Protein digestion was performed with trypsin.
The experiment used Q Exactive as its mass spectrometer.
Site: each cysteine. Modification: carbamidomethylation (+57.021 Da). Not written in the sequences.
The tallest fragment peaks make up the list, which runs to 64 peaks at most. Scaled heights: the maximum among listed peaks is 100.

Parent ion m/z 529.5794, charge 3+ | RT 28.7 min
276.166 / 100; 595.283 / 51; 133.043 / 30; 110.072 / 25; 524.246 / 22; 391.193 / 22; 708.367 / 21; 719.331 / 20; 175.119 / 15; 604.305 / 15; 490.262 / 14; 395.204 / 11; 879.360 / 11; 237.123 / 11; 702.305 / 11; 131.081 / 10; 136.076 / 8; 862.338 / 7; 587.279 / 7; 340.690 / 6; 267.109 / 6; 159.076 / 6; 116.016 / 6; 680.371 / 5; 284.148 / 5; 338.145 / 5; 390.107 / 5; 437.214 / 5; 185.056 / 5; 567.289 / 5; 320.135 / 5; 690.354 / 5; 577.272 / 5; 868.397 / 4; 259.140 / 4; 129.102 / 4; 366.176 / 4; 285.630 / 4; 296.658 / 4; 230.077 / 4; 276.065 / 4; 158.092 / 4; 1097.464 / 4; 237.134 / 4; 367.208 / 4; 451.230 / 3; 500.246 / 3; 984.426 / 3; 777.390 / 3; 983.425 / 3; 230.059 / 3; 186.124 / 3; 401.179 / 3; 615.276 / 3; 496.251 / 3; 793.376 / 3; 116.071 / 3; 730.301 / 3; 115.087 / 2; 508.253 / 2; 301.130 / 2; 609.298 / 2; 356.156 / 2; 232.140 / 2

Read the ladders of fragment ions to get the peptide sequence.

Precursor m/z 529.5794, charge 3+, neutral mass 1585.716 Da.

Reading from the C-terminal end, the y series starts at water plus a proton (19.018):
y1 175.119: +156.101 = R
y2 276.166: +101.047 = T
y3 391.193: +115.027 = D
y4 490.262: +99.069 = V
y5 604.305: +114.043 = N
y6 719.331: +115.026 = D
y7 879.360: +160.029 = C(+57.02)
From the last y ion to the intact peptide (MH+): 707.36 = a stretch of undetermined residues

b ions read from the N-terminal end; the starting point is a proton (1.007):
b2 159.076: +158.069 = tentatively A + S, or G + T, order unknown
b4 395.204: +236.128 = tentatively H + V, order unknown
b5 524.246: +129.042 = E
b6 595.283: +71.037 = A
b7 708.367: +113.084 = L/I
b8 868.397: +160.030 = C(+57.02)
b9 983.425: +115.028 = D
b10 1097.464: +114.039 = N

The steps fix [gap 158.069][gap 236.128]EALCDNVDTR, where a mass stands for residues that they leave open. Mass does not tell L from I, so L stands for either.

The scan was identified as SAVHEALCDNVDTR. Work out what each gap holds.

SA weighs 158.069, for the gap of 158.069.
VH weighs 236.127, for the gap of 236.128.
Its calculated mass is 1585.715 Da, and the precursor gives 1585.716.

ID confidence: 0.99
Assigned peaks: 110.072 = Imm-H; 131.081 = a(2); 133.043 = Imm-C(cam); 158.092 = y(1)-NH3; 159.076 = b(2); 175.119 = y(1); 230.077 = internal DN; 237.123 = y(4)-NH3++; 237.134 = internal VH; 259.140 = y(2)-NH3; 267.109 = internal HE; 276.065 = internal CD; 276.166 = y(2); 320.135 = internal HEA-H2O; 338.145 = internal HEA; 366.176 = internal VHE; 367.208 = a(4); 390.107 = internal CDN; 391.193 = y(3); 395.204 = b(4); 437.214 = internal AVHE; 451.230 = internal HEAL; 490.262 = y(4); 496.251 = a(5); 524.246 = b(5); 567.289 = a(6); 577.272 = b(6)-H2O; 587.279 = y(5)-NH3; 595.283 = b(6); 604.305 = y(5); 680.371 = a(7); 690.354 = b(7)-H2O; 702.305 = y(6)-NH3; 708.367 = b(7); 719.331 = y(6); 862.338 = y(7)-NH3; 868.397 = b(8); 879.360 = y(7); 983.425 = b(9); 984.426 = b(9) isotope; 1097.464 = b(10)